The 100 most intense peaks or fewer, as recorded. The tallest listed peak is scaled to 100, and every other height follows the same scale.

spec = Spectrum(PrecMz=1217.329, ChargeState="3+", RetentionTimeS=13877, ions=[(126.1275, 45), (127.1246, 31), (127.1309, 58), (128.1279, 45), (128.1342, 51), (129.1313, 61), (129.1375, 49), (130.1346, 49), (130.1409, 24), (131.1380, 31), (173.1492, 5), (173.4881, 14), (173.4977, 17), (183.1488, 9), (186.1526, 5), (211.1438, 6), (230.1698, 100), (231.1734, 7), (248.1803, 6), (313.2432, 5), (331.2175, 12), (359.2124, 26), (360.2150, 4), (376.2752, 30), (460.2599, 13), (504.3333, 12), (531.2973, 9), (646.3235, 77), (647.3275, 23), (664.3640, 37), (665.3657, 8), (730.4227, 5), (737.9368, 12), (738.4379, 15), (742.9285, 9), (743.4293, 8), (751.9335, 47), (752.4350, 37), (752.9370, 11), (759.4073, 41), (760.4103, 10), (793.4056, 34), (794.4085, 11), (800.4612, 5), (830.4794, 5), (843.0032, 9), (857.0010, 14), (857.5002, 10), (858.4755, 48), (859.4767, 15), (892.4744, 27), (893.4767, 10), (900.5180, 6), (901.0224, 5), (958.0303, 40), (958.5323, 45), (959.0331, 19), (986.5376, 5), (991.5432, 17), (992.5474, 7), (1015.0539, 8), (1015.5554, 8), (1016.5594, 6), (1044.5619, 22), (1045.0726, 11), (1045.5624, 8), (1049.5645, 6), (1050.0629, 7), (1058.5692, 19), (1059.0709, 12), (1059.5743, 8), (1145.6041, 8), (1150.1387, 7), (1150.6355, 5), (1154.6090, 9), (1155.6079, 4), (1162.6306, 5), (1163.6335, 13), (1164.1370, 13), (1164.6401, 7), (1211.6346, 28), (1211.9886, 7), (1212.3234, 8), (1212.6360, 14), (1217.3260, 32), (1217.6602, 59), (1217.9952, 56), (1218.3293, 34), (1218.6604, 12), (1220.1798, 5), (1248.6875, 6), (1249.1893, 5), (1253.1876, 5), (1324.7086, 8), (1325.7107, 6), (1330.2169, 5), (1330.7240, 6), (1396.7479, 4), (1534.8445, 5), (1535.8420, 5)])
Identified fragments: 376.2752 is y1 +K(tmt); 504.3333 is y2 +Q; 664.3640 is y3 +C(cam); 793.4056 is y4 +E; 892.4744 is y5 +V; 991.5432 is y6 +V; 1154.6090 is y7 +Y; 1211.6346 is y8 +G; 1324.7086 is y9 +L; 1534.8445 is y11 +PI; 1253.1876 is y19++; 1396.7479 is y21++ +WT; 359.2124 is b1 +(tmt)-E; 460.2599 is b2 +T; 531.2973 is b3 +A; 646.3235 is b4 +D; 759.4073 is b5 +L; 858.4755 is b6 +V; 1044.5619 is b7 +W; 1145.6041 is b8 +T; 751.9335 is b9++ +K(tmt); 800.4612 is b10++ +P; 857.0010 is b11++ +L; 900.5180 is b12++ +S; 958.0303 is b13++ +D; 986.5376 is b14++ +G; 1015.0539 is b15++ +G; 1058.5692 is b16++ +S; 1163.6335 is b18++ +PI; 1220.1798 is b19++ +L; 1248.6875 is b20++ +G; 1330.2169 is b21++ +Y; 742.9285 is b9-H2O++; 1049.5645 is b16-H2O++; 331.2175 is a1; 830.4794 is a6; 1016.5594 is a7; 1217.3260 is prec+++; 183.1488 is PL-CO internal; 211.1438 is PL internal; 230.1698 is whole tag; 126.1275 is reporter ion; 127.1246 is reporter ion; 127.1309 is reporter ion; 128.1279 is reporter ion; 128.1342 is reporter ion; 129.1313 is reporter ion; 129.1375 is reporter ion; 130.1346 is reporter ion; 130.1409 is reporter ion; 131.1380 is reporter ion; 231.1734 is whole tag isotope; 360.2150 is b1 isotope; 647.3275 is b4 isotope; 665.3657 is y3 isotope; 743.4293 is b9-H2O++ isotope; 752.4350 is b9++ isotope; 752.9370 is b9++ 2nd isotope; 760.4103 is b5 isotope; 794.4085 is y4 isotope; 857.5002 is b11++ isotope; 859.4767 is b6 isotope; 893.4767 is y5 isotope; 901.0224 is b12++ isotope; 958.5323 is b13++ isotope; 959.0331 is b13++ 2nd isotope; 992.5474 is y6 isotope; 1015.5554 is b15++ isotope; 1045.5624 is b7 isotope; 1050.0629 is b16-H2O++ isotope; 1059.0709 is b16++ isotope; 1059.5743 is b16++ 2nd isotope; 1155.6079 is y7 isotope; 1164.1370 is b18++ isotope; 1164.6401 is b18++ 2nd isotope; 1212.6360 is y8 isotope; 1217.6602 is prec+++ isotope; 1217.9952 is prec+++ 2nd isotope; 1218.3293 is prec+++ 3rd isotope; 1249.1893 is b20++ isotope; 1325.7107 is y9 isotope; 1330.7240 is b21++ isotope; 1535.8420 is y11 isotope
Call: (tmt)-ETADLVWTK(tmt)PLSDGGSPILGYVVEC(cam)QK(tmt) (99%)
Mods: a TMT 6/10/11-plex tag on the N-terminus, a TMT 6/10/11-plex tag on K9, carbamidomethylation on C25 and a TMT 6/10/11-plex tag on K27; Matched intensity: 92%; Bond coverage: 25 of 26

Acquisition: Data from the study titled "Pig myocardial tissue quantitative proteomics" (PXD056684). This sample is of Sus scrofa domesticus origin. Sample conditions: strain: Large White; material: myocardial tissue. Peptides were generated by digestion with trypsin. Instrument: Orbitrap Fusion, HCD.